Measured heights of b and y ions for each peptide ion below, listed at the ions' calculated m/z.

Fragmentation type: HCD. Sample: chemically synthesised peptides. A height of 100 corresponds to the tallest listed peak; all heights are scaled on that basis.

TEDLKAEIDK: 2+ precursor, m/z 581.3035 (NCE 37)
147.113	46	y1
231.098	57	b2
262.140	58	y2
346.124	100	b3
352.203	8	y6++
375.224	24	y3
408.745	12	y7++
459.209	9	b4
466.258	14	y8++
504.266	19	y4
530.780	8	y9++
575.304	68	y5
587.304	3	b5
658.341	12	b6
703.398	41	y6
787.383	10	b7
816.483	19	y7
900.467	2	b8
931.509	29	y8
1015.494	2	b9
1060.552	4	y9

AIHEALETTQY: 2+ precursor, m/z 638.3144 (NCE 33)
182.081	46	y1
185.128	3	b2
310.140	20	y2
318.179	2	b6++
322.187	40	b3
382.701	10	b7++
411.187	4	y3
433.224	6	b8++
451.230	67	b4
483.748	2	b9++
512.235	2	y4
522.267	100	b5
635.351	86	b6
764.394	85	b7
865.441	26	b8
966.489	5	b9
1094.548	3	b10

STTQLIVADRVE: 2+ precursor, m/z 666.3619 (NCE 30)
148.060	3	y1
189.087	12	b2
247.129	3	y2
290.135	1	b3
403.230	14	y3
418.193	15	b4
518.257	16	y4
531.277	23	b5
589.294	54	y5
644.361	6	b6
688.362	100	y6
743.430	2	b7
801.446	93	y7
914.531	48	y8
1042.589	11	y9
1085.595	2	b10
1143.637	7	y10

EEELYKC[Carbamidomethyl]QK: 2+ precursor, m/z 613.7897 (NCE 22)
147.113	23	y1
259.092	31	b2
275.171	6	y2
388.135	36	b3
420.226	6	y6++
435.202	35	y3
484.747	100	y7++
501.219	17	b4
549.268	61	y8++
563.297	47	y4
664.282	14	b5
726.360	66	y5
839.444	34	y6
952.408	6	b7
968.487	34	y7
1080.467	18	b8

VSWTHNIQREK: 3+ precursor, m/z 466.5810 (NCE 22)
147.113	3	y1
187.108	12	b2
462.754	6	y7++
513.278	14	y8++
560.315	1	y4
606.318	74	y9++
649.834	100	y10++

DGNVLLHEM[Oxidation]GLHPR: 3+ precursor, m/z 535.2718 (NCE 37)
173.056	41	b2
175.119	22	y1
272.172	72	y2
287.099	54	b3
386.167	6	b4
409.231	28	y3
496.740	100	y8++
522.315	6	y4
553.282	35	y9++
579.336	37	y5
609.824	28	y10++
659.358	14	y11++
726.372	22	y6
855.414	47	y7
992.473	15	y8
1105.557	4	y9

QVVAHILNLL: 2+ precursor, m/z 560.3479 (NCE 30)
132.102	56	y1
228.134	100	b2
245.186	64	y2
324.695	11	b6++
359.229	17	y3
381.237	6	b7++
438.259	42	b8++
494.801	8	b9++
535.299	21	b5
648.383	50	b6
722.456	9	y6
761.467	55	b7
793.493	9	y7
875.510	76	b8
892.561	30	y8
988.594	15	b9
991.630	9	y9